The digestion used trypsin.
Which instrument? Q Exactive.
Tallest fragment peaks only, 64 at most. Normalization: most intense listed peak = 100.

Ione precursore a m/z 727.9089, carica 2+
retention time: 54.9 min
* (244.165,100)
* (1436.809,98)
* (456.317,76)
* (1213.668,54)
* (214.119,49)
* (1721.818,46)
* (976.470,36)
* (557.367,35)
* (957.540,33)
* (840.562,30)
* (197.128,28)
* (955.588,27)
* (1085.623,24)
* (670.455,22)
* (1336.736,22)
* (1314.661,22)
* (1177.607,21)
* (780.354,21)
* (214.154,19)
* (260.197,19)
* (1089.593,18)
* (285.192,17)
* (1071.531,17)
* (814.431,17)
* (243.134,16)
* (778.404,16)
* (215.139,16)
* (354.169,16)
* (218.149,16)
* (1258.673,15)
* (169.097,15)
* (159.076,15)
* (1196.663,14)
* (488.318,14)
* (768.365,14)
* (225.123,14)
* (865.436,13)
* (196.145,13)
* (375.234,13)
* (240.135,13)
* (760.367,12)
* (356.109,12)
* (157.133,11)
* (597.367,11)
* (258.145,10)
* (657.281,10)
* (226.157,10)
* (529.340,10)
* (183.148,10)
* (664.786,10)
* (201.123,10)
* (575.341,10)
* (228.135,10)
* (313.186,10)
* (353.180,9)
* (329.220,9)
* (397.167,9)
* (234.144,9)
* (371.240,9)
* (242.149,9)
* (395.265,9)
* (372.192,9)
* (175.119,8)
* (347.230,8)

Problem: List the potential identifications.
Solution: QLEEDGIITPVLK (0.99)

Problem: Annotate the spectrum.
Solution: 260.197 y2, 456.317 y4, 557.367 y5, 670.455 y6, 840.562 y8, 955.588 y9, 1213.668 y11, 242.149 b2, 1196.663 y11-17, 225.123 b2-17, 353.180 b3-18, 354.169 b3-17, 1177.607 b11-18, 214.154 a2

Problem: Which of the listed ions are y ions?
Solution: y2, y4, y5, y6, y8, y9 and y11.

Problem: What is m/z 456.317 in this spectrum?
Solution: The peak at m/z 456.317 is assigned to y4, which represents the last 4 residues (PVLK), charge 1+.

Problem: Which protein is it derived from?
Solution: Small ribosomal subunit protein eS25 (RPS25B, A0A1D8PNQ6), residues 82 to 94.